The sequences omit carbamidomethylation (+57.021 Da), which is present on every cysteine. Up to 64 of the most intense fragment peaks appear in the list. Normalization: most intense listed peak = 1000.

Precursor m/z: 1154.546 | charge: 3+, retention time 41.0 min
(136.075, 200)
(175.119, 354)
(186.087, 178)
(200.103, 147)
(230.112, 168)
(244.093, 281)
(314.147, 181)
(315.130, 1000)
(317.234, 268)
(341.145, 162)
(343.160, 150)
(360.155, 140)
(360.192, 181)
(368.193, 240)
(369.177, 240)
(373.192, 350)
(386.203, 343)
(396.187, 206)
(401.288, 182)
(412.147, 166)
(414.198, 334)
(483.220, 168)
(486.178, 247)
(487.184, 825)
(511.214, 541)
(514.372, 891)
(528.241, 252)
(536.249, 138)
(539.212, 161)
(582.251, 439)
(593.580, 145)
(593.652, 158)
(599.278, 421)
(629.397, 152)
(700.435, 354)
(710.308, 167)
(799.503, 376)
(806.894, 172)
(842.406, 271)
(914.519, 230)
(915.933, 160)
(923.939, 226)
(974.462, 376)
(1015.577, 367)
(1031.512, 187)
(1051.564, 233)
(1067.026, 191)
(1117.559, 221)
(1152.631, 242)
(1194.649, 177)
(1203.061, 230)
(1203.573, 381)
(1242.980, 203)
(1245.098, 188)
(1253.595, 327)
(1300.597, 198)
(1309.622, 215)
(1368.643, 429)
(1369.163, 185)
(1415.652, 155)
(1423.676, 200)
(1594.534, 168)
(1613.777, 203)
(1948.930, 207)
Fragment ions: immonium Y at 136.075, y1 at 175.119, internal NA at 186.087, b3 at 200.103, internal QT at 230.112, internal EN at 244.093, internal NAQ at 314.147, b4 at 315.130, internal GADV at 343.160, a5 at 386.203, b5-H2O at 396.187, y3 at 401.288, b5 at 414.198, b6-NH3 at 511.214, y4 at 514.372, b6 at 528.241, b7-NH3 at 582.251, b7 at 599.278, y5 at 629.397, y6 at 700.435, b8-NH3 at 710.308, y7 at 799.503, y14++ at 806.894, y15++ at 842.406, y16++ at 923.939, y17++ at 974.462, y9 at 1015.577, y10 at 1152.631, y23++ at 1253.595, y26-NH3++ at 1423.676
Best candidate: AGADVNAQTQTGDTALTYACENGHTDVADLLLR (confidence 0.99)
Explained intensity: 55%
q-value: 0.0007
Order taken from the database: A1-A3, Q8-Q10, T11-L16, C20-G23, T25-D26

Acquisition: Digestion enzyme: trypsin. Instrument of acquisition: Orbitrap Fusion.